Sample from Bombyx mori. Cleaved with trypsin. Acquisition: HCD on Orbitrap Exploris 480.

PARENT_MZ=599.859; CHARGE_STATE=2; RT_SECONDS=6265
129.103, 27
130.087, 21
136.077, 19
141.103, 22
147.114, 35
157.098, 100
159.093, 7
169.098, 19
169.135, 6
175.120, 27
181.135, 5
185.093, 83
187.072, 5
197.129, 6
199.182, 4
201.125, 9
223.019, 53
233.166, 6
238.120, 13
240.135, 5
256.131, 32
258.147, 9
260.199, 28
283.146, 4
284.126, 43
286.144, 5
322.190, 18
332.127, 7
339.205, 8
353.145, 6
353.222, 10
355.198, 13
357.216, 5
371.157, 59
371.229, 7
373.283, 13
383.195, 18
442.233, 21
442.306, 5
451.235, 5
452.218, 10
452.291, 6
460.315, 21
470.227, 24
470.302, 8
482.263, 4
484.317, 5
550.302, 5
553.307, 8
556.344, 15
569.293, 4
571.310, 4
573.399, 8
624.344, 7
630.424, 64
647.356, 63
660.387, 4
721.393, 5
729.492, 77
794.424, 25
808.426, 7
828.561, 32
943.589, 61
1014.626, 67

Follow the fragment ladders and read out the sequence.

The precursor has m/z 599.859 and charge 2+, which gives a neutral mass of 1197.703 Da.

y ladder (C-terminus first), start = water + proton (19.018):
y1 147.114: +128.096 = K
y2 260.199: +113.085 = L/I
y3 373.283: +113.084 = L/I
y4 460.315: +87.032 = S
y5 573.399: +113.084 = L/I
y6 630.424: +57.025 = G
y7 729.492: +99.068 = V
y8 828.561: +99.069 = V
y9 943.589: +115.028 = D
y10 1014.626: +71.037 = A
From the last y ion to the whole peptide (MH+): 184.08 = perhaps P + S (order unknown)

b ions in order from the N-terminus, measured from a proton (1.007):
b2 185.093: +184.086 = perhaps P + S (order unknown)
b3 256.131: +71.038 = A
b4 371.157: +115.026 = D
b5 470.227: +99.070 = V
b6 569.293: +99.066 = V

Result: {184.086}ADVVGLSLLK, incomplete where a mass is shown. I and L are not distinguished.

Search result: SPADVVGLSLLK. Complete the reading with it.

SP weighs 184.085, for the gap of 184.086.
The peptide's calculated mass is 1197.697 Da.

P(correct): 99%
Peak identities: y1 at 147.114, y2 at 260.199, y3 at 373.283, y4 at 460.315, y5 at 573.399, y6 at 630.424, y7 at 729.492, y8 at 828.561, y9 at 943.589, y10 at 1014.626, y11²⁺ at 556.344, b2 at 185.093, b3 at 256.131, b4 at 371.157, b5 at 470.227, b6 at 569.293, y1-H2O at 129.103, y1-NH3 at 130.087, y4-H2O at 442.306, b3-H2O at 238.120, b4-H2O at 353.145, b5-H2O at 452.218, b8-H2O at 721.393, b9-H2O at 808.426, a2 at 157.098, a5 at 442.233, int(PA-CO) at 141.103, int(PA) at 169.098, int(AD) at 187.072, int(LS) at 201.125, int(GLS-H2O) at 240.135, int(GLS) at 258.147, int(PAD) at 284.126, int(ADV) at 286.144, int(VGLS) at 357.216, int(GLSL) at 371.229, int(PADV) at 383.195, int(PADVV) at 482.263